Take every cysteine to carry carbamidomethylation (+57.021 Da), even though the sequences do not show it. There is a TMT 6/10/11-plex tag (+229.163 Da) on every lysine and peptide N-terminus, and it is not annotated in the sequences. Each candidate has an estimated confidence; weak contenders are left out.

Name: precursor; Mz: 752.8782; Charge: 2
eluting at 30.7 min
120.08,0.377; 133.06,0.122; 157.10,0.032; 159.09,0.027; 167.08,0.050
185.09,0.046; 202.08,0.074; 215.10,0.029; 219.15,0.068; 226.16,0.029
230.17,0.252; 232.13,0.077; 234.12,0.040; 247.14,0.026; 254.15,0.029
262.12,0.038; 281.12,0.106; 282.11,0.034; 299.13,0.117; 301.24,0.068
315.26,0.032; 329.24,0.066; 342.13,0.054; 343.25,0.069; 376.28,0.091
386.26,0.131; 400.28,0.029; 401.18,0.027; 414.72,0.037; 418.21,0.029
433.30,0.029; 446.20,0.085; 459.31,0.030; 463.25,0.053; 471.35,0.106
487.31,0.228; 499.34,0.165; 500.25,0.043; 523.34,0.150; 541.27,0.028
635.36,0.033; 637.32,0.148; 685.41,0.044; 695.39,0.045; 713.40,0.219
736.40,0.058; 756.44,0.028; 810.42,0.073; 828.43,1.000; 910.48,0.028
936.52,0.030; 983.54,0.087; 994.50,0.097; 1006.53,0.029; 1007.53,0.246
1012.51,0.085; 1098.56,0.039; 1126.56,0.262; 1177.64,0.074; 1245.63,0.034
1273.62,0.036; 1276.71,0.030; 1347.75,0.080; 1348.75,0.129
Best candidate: IGSPEDPSNFVN
Match probability: 0.99
Next best: none
Modifications: only the fixed ones
Molecular formula: C63[13C]4H102N15[15N]O23
Calculated mass: 1503.7408 Da
Error: +0.7 ppm
Bonds covered: 9 of 11
Order not shown by the fragments: P4-E5, P7-S8
Annotation: 120.08 [immonium F]; 133.06 [y1]; 157.10 [int(SP-CO)]; 167.08 [int(SP-H2O)]; 185.09 [int(SP)]; 215.10 [y2-NH3]; 219.15 [int(FV-CO)]; 230.17 [whole tag]; 232.13 [y2]; 234.12 [int(NF-CO)]; 247.14 [int(FV)]; 262.12 [int(NF)]; 281.12 [int(PSN-H2O)]; 299.13 [int(PSN)]; 315.26 [a1]; 342.13 [int(PED)]; 343.25 [b1]; 400.28 [b2]; 446.20 [int(PSNF)]; 459.31 [a3]; 487.31 [b3]; 685.41 [a5]; 695.39 [b5-H2O]; 713.40 [b5]; 810.42 [b6-H2O]; 828.43 [b6]; 994.50 [b8-H2O]; 1012.51 [b8]; 1098.56 [a9]; 1126.56 [b9]; 1245.63 [a10]; 1273.62 [b10]

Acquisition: The sample material stems from Chryseobacterium sp. P567. A doxycycline-degrading bacterium, Chryseobacterium sp. WX1, was studied to understand the molecular basis of doxycycline degradation. Cells were grown in triplicate in degradation medium with or without doxycycline (50 mg/L) for 24 h, and proteomes were compared by TMT-labelled quantitative proteomics, with the pooled TMT sample fractionated into 14 runs. Recorded for this sample: strain: WX1; material: cells; time: 24 h; medium: doxycycline degradation medium. Proteolysis was carried out with trypsin. Instrument = Orbitrap Exploris 480; fragmentation = HCD.